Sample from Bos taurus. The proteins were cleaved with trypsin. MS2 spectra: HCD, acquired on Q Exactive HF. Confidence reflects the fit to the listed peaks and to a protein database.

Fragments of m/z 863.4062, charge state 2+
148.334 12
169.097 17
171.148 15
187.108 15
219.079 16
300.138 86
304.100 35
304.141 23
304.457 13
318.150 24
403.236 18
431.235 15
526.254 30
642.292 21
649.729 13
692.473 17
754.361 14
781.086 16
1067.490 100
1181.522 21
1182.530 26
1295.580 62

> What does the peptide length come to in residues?
It has 15 residues.

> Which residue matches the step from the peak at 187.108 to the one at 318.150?
Between the peaks lies a gap of 131.042, matching methionine (M), for which the residue mass is 131.040.

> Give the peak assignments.
y4 526.254
y6 +DI 754.361
y9 +PSE 1067.490
y10 +N 1181.522
y11 +N 1295.580
b2 +VS 187.108
b3 +M 318.150
b4 +I 431.235
b2-H2O 169.097
b3-H2O 300.138
b6-NH3 642.292
b11-H2O 1182.530
a4 403.236
internal SM 219.079

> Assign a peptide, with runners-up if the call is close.
VSMINNPSEDISYEK
How sure: very high, 99%

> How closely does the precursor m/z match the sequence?
The calculated m/z is 863.4036, so the error is +3.0 ppm.

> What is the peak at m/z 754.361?
m/z 754.361, ion y6, the last 6 residues (DISYEK), charge 1+.